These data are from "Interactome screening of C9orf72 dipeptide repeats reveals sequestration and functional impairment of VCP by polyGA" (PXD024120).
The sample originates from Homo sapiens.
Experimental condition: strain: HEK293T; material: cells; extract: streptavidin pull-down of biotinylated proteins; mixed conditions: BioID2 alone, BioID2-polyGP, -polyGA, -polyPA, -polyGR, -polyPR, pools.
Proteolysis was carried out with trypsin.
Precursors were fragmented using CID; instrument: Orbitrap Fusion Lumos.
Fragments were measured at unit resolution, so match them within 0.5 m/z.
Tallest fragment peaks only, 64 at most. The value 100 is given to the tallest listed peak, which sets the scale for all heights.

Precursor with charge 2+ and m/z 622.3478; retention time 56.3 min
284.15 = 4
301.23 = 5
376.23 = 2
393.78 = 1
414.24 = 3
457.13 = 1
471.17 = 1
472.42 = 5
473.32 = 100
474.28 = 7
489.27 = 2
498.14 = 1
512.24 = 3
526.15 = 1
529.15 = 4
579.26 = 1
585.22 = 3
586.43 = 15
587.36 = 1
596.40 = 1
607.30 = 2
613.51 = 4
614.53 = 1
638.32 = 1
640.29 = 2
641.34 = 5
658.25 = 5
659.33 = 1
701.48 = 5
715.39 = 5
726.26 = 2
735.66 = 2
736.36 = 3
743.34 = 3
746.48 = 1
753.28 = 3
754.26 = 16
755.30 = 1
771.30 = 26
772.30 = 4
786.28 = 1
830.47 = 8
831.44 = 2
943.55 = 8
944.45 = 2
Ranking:
1. WNLDELPK[TMT6plex]: firm
Molecular formula: C55[13C]4H91N12[15N]O16 | Calculated mass: 1242.6811 Da | Error: -0.1 ppm | Protein match: Probable ATP-dependent RNA helicase DDX5 (DDX5, P17844) | Residues: 46-53 | Taxon: Homo sapiens | Measured neutral mass: 1242.681 Da | Residues the ladder does not order: W1-N2
Labelled peaks:
376.23  y1
473.32  y2
586.43  y3
715.39  y4
830.47  y5
943.55  y6
472.42  y6 2+
301.23  b2
414.24  b3
529.15  b4
658.25  b5
771.30  b6
284.15  b2-NH3
512.24  b4-NH3
640.29  b5-H2O
641.34  b5-NH3
753.28  b6-H2O
754.26  b6-NH3
743.34  a6
613.51  prec-H2O 2+
474.28  y2 isotope
587.36  y3 isotope
659.33  b5 isotope
755.30  b6-NH3 isotope
772.30  b6 isotope
831.44  y5 isotope
944.45  y6 isotope